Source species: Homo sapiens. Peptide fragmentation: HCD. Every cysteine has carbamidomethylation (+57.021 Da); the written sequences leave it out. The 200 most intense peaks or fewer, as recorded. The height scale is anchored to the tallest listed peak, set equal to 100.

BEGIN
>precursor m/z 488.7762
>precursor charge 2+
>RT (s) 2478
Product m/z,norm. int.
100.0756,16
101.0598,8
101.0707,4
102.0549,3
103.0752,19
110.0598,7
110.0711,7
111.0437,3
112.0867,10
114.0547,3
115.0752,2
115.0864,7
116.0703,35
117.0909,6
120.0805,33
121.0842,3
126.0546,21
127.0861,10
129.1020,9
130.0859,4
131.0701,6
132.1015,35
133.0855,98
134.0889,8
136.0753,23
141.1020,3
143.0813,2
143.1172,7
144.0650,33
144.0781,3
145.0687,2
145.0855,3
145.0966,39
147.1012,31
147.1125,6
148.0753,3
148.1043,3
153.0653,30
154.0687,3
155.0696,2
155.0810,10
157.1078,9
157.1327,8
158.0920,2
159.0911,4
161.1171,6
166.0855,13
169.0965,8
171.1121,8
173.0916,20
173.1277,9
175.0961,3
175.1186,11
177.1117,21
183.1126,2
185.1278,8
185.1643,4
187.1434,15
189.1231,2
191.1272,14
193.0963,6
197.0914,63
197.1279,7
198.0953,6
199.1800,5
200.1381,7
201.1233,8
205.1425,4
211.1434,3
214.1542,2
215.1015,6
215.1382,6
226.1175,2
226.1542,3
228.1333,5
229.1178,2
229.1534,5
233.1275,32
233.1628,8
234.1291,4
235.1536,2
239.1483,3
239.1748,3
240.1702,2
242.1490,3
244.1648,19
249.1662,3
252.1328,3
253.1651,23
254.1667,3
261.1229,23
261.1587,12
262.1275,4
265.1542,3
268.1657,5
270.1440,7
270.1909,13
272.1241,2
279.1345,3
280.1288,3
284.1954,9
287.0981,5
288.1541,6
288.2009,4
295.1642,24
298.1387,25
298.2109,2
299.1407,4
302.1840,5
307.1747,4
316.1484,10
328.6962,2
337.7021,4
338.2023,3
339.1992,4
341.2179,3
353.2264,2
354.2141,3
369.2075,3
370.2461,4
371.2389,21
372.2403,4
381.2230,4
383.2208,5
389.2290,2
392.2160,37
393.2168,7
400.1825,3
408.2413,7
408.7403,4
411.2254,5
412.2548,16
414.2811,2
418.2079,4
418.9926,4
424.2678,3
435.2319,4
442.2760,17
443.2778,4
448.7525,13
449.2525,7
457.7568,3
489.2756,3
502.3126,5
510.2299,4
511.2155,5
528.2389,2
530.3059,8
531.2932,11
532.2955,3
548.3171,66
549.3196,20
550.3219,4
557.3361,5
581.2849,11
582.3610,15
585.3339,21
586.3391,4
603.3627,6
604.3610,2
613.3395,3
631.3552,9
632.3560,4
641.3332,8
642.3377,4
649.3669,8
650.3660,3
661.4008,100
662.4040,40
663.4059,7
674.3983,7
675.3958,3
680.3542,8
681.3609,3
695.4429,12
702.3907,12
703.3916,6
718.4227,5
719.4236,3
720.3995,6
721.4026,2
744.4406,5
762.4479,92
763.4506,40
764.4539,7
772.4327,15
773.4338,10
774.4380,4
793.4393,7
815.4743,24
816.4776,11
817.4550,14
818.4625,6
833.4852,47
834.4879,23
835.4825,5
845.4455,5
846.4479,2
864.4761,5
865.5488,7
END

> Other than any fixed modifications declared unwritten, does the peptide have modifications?
Yes, it bears acetylation on the N-terminus.

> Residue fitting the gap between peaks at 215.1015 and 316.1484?
The gap comes to 101.0469. The residue that fits is threonine (T), residue mass 101.0477.

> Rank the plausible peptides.
(+42.01)-TATLRPYL (very strong)

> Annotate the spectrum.
661.4008: y5; 762.4479: y6; 548.3171: y4; 197.0914: b2-H2O; 833.4852: y7; 763.4506: y6 isotope; 662.4040: y5 isotope; 145.0966: int. AT-CO; 392.2160: y3; 132.1015: y1; 116.0703: a1; 144.0650: b1; 233.1275: int. PY-CO; 298.1387: b3-H2O; 815.4743: y7-H2O; 295.1642: y2; 136.0753: immonium Y; 834.4879: y7 isotope; 261.1229: int. PY; 371.2389: int. TLR; 585.3339: b5; 173.0916: int. AT; 549.3196: y4 isotope; 442.2760: int. ATLR; 187.1434: int. TL-CO; 817.4550: a7; 270.1909: int. LR; 531.2932: y4-NH3; 816.4776: y7-H2O isotope; 112.0867: immonium R-NH3; 316.1484: b3; 155.0810: int. AT-H2O; 530.3059: y4-H2O; 764.4539: y6 2nd isotope; 393.2168: y3 isotope; 663.4059: y5 2nd isotope; 408.2413: y7-H2O 2+; 197.1279: int. TL-H2O; 215.1382: int. TL; 818.4625: a7 isotope; 288.1541: a3; 215.1015: b2; 198.0953: b2-H2O isotope; 557.3361: a5; 411.2254: b4-H2O; 744.4406: y6-H2O; 845.4455: b7; 262.1275: int. PY isotope; 550.3219: y4 2nd isotope; 372.2403: int. TLR isotope; 234.1291: int. PY-CO isotope; 408.7403: y7-H2O 2+ isotope; 586.3391: b5 isotope; 299.1407: b3-H2O isotope; 443.2778: int. ATLR isotope; 532.2955: y4-NH3 isotope; 145.0687: b1 isotope; 846.4479: b7 isotope; 353.2264: int. TLR-H2O

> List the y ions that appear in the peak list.
y1, y2, y3, y4, y5, y6 and y7.

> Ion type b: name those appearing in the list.
b1, b2, b3, b5 and b7.